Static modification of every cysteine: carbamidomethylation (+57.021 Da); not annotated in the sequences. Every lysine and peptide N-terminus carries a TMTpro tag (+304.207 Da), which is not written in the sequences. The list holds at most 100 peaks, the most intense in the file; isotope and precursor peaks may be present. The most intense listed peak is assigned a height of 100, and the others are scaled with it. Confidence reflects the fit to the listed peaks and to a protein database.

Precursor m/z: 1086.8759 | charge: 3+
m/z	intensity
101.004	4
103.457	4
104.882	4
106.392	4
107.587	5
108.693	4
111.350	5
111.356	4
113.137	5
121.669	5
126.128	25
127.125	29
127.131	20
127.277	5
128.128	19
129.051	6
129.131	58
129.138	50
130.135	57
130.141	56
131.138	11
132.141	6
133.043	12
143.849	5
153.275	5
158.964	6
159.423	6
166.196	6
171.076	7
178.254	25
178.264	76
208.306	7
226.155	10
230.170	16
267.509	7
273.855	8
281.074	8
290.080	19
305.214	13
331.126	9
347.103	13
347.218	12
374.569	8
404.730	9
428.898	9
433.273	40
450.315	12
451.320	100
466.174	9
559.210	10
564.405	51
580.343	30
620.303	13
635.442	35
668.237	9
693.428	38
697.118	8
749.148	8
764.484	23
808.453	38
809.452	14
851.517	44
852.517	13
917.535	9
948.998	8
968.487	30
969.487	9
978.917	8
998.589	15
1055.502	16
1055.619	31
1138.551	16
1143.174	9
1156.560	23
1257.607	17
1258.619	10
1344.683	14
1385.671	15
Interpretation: QFLDCSTTQSDLTLCEGFSEALK 99%
Monoisotopic mass: 3257.6081 Da
Precursor mass error: -0.7 ppm
Explained intensity: 69%
Source protein: Coiled-coil-helix-coiled-coil-helix domain containing 10 (Chchd10, Q7TNL9)
Order not shown by the fragments: S6-T7, S10-L14, C15-G17
Marked peaks: 451.320 y1, 129.131 tag reporter, 130.135 tag reporter, 130.141 tag reporter, 564.405 y2, 129.138 tag reporter, 851.517 y5, 433.273 b1, 808.453 b4, 693.428 b3, 635.442 y3, 580.343 b2, 968.487 b5, 127.125 tag reporter, 126.128 tag reporter, 764.484 y4, 1156.560 b7, 127.131 tag reporter, 290.080 internal CE, 128.128 tag reporter, 1257.607 b8, 1138.551 b7-H2O, 1385.671 b9, 998.589 y6, 1344.683 y9, 809.452 b4+i, 347.103 internal CEG, 852.517 y5+i, 305.214 intact tag, 133.043 imm C(cam), 131.138 tag reporter, 1258.619 b8+i, 969.487 b5+i, 331.126 internal QSD, 132.141 tag reporter

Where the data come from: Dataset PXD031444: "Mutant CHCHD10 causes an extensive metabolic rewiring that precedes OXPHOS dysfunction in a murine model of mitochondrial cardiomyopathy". The biological material was derived from Mus musculus. The peptides come from proteins digested with trypsin. Run on Orbitrap Fusion Lumos, fragmented with HCD.